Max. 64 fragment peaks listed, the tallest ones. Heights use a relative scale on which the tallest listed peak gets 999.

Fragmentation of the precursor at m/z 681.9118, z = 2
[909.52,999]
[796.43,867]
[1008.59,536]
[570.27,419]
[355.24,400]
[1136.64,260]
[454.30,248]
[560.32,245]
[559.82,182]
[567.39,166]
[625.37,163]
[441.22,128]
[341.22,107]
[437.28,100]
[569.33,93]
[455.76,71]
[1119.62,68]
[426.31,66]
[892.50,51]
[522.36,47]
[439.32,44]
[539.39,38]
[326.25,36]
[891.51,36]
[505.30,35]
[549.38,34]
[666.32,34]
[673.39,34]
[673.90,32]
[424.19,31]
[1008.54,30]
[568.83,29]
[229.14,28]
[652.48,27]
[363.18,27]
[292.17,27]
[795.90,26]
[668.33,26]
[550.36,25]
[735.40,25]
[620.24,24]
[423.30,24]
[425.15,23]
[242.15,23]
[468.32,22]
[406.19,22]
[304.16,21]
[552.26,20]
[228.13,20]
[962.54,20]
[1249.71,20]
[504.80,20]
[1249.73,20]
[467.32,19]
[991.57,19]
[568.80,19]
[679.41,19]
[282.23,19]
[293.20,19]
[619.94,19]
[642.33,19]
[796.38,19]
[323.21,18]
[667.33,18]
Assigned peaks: 909.52 y7 | 796.43 y6 | 1008.59 y8 | 570.27 y4 | 355.24 b3 | 1136.64 y9 | 454.30 b4 | 560.32 y9-NH3 2+ | 559.82 y9-H2O 2+ | 567.39 b5 | 625.37 y10 2+ | 441.22 y3 | 341.22 internal LQV | 437.28 b4-NH3 | 1119.62 y9-NH3 | 426.31 a4 | 892.50 y7-NH3 | 539.39 a5 | 891.51 y7-H2O | 549.38 b5-H2O | 666.32 y5-NH3 | 673.39 p-NH3 2+ | 424.19 y3-NH3 | 568.83 y9 2+ | 550.36 b5-NH3 | 242.15 internal LQ | 304.16 y2 | 552.26 y4-H2O | 228.13 internal QV | 504.80 y8 2+ | 1249.73 y10 | 991.57 y8-NH3
Likeliest peptide: LLQVLILEHER, probability 99%
Mods: none; Mass error: +4.4 ppm

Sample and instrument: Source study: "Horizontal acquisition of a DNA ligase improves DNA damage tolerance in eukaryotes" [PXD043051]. Organism(s): Adineta vaga. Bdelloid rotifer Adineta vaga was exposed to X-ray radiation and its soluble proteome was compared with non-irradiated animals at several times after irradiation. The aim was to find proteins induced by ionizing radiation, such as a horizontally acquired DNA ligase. Recorded for this sample: material: whole animal soluble protein extract. The proteins had been digested by trypsin. The mass spectrometer was timsTOF Pro.